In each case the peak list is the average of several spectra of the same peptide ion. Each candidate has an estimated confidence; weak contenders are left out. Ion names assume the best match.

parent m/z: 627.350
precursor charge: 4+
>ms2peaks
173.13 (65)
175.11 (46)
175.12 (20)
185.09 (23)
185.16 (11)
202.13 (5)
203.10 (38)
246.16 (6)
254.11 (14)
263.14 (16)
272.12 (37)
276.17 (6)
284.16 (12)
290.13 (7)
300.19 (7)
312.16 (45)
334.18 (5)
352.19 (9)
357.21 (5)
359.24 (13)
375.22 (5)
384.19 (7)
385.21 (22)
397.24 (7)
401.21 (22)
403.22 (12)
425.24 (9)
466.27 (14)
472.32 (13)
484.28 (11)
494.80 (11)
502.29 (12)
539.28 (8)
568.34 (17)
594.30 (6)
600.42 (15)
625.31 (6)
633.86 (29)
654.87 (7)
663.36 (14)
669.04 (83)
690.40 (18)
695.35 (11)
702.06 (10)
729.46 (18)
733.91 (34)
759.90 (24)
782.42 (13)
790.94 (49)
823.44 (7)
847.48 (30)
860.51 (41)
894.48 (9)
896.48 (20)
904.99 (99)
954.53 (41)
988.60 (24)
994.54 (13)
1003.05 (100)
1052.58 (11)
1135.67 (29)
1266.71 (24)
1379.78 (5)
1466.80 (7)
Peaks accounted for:
m/z 175.11: a2
m/z 175.12: y1
m/z 185.09: b2-H2O
m/z 203.10: b2
m/z 246.16: y2
m/z 272.12: b3-H2O
m/z 276.17: FK internal
m/z 290.13: b3
m/z 300.19: SIV internal
m/z 312.16: PVD internal
m/z 359.24: y3
m/z 375.22: a4
m/z 385.21: b4-H2O
m/z 397.24: SIVP internal
m/z 403.22: b4
m/z 425.24: PVDL internal
m/z 472.32: y4
m/z 484.28: b5-H2O
m/z 494.80: y8^2
m/z 502.29: b5
m/z 539.28: PVDLN internal
m/z 568.34: y9^2
m/z 600.42: y5
m/z 633.86: y10^2
m/z 669.04: y17^3
m/z 690.40: y11^2
m/z 702.06: y18^3
m/z 729.46: y6
m/z 733.91: y12^2
m/z 782.42: y13-NH3^2
m/z 790.94: y13^2
m/z 847.48: y14^2
m/z 860.51: y7
m/z 896.48: y15-NH3^2
m/z 904.99: y15^2
m/z 954.53: y16^2
m/z 988.60: y8
m/z 994.54: y17-NH3^2
m/z 1003.05: y17^2
m/z 1052.58: y18^2
m/z 1135.67: y9
m/z 1266.71: y10
m/z 1379.78: y11
Match: TTSIVPVDLNSLMFKMEKILAR, 99%
Chemical formula: C112H192N28O32S2 | Explained intensity: 80% | Cleavages seen: 20 of 21 | Protein's organism: Escherichia coli | Residues whose order the peaks leave open: none

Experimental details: Source organism: Escherichia coli. Note that fragmentation was by HCD.